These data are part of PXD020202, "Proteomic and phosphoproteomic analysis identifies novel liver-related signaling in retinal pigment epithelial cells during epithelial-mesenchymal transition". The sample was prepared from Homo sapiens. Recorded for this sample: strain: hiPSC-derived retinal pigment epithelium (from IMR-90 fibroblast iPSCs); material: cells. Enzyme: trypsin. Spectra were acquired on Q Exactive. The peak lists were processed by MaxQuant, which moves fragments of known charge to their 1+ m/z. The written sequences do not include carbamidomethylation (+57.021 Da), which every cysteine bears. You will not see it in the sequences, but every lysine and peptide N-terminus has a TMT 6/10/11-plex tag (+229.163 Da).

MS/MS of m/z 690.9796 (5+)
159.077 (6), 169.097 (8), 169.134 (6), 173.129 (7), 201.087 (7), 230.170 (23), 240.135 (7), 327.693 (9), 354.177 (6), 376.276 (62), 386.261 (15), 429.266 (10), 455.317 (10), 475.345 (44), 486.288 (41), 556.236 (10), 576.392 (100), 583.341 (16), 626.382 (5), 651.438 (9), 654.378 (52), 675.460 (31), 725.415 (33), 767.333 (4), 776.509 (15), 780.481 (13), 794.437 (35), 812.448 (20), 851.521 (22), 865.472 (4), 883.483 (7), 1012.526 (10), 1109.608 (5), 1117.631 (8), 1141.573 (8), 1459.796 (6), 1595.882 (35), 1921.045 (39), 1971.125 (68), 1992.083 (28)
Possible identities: {"AQGPAASAEEPKPVEAPAANSDQTVTVK": "99%"}
Modified residues: only the fixed ones; Elemental formula: C141[13C]12H251N36[15N]3O50; Calculated monoisotopic mass: 3449.8611 Da; Precursor error: +0.2 ppm; Cleavages seen: 17 of 27; Precursor neutral mass: 3449.862 Da; Residues the ladder does not order: A1-Q2, P11-K12, P13-E15, P17-Q23
Fragment ions:
159.077 6 AS internal
169.097 8 PA internal
169.134 6 unknown
173.129 7 unknown
201.087 7 AE internal
230.170 23 cleaved tag
240.135 7 PAA internal
327.693 9 unknown
354.177 6 QGPA internal
376.276 62 y1
386.261 15 unknown
429.266 10 b2
455.317 10 PK internal
475.345 44 y2
486.288 41 b3
556.236 10 PAANSD internal
576.392 100 y3
583.341 16 b4
626.382 5 a5
651.438 9 PKPV internal
654.378 52 b5
675.460 31 y4
725.415 33 b6
767.333 4 unknown
776.509 15 y5
780.481 13 PKPVE internal
794.437 35 b7-H2O
812.448 20 b7
851.521 22 PKPVEA internal
865.472 4 b8-H2O
883.483 7 b8
1012.526 10 b9
1109.608 5 unknown
1117.631 8 unknown
1141.573 8 b10
1459.796 6 y12
1595.882 35 b12
1921.045 39 b15
1971.125 68 unknown
1992.083 28 b16